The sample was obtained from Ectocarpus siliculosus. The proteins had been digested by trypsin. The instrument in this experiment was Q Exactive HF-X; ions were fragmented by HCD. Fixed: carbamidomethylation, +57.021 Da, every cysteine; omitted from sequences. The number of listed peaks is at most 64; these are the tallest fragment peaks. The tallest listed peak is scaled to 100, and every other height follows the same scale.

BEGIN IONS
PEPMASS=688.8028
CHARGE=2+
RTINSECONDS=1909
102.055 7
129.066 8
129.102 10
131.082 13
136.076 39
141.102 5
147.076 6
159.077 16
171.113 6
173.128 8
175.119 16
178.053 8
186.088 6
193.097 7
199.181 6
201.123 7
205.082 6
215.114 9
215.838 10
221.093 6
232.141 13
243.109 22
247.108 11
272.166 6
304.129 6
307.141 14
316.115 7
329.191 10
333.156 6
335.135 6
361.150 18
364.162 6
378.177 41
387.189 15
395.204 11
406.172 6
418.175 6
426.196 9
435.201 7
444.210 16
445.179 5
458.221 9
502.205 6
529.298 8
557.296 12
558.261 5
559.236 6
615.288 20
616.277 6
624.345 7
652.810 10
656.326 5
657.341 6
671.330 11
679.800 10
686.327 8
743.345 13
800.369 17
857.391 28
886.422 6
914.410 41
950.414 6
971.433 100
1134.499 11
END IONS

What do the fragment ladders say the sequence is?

The precursor's neutral mass is 1375.591 Da, given m/z 688.8028 and charge 2+.

y ions read from the C-terminal end; the starting point is water plus a proton (19.018):
y1 175.119: +156.101 = R
y2 232.141: +57.022 = G
y3 395.204: +163.063 = Y
y5 615.288: +220.084 = a gap that may be G + Y (this step gives no order)
y6 686.327: +71.039 = A
y7 743.345: +57.018 = G
y8 800.369: +57.024 = G
y9 857.391: +57.022 = G
y10 914.410: +57.019 = G
y11 971.433: +57.023 = G
y12 1134.499: +163.066 = Y
Last y -> MH+ (whole peptide): 242.10 = a gap that may be N + Q (this step gives no order)

From a start of one proton (1.007), the b ions read from the N-terminal end:
b ion 129.066: +128.059 = a gap that may be Q, or A + G (this step gives no order)
b ion 186.088: +57.022 = G
b ion 243.109: +57.021 = G
b ion 406.172: +163.063 = Y

The steps fix {128.059}GGYGGGGGA{220.084}YGR, where a mass stands for residues that they leave open.

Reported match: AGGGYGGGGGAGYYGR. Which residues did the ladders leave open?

128.059 Da is AG, whose residues add up to 128.059.
220.084 Da is GY, whose residues add up to 220.085.
Its calculated mass is 1375.591 Da, and the precursor gives 1375.591.

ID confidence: firm, 99%
Fragment annotation: 129.066 (b2), 136.076 (imm(Y)), 175.119 (y1), 186.088 (b3), 193.097 (internal GY-CO), 215.114 (y2-NH3), 221.093 (internal GY), 232.141 (y2), 243.109 (b4), 335.135 (internal GGGY), 378.177 (y3-NH3), 395.204 (y3), 406.172 (b5), 445.179 (b6-H2O), 502.205 (b7-H2O), 615.288 (y5), 679.800 (precursor-H2O 2+), 686.327 (y6), 743.345 (y7), 800.369 (y8), 857.391 (y9), 914.410 (y10), 971.433 (y11), 1134.499 (y12)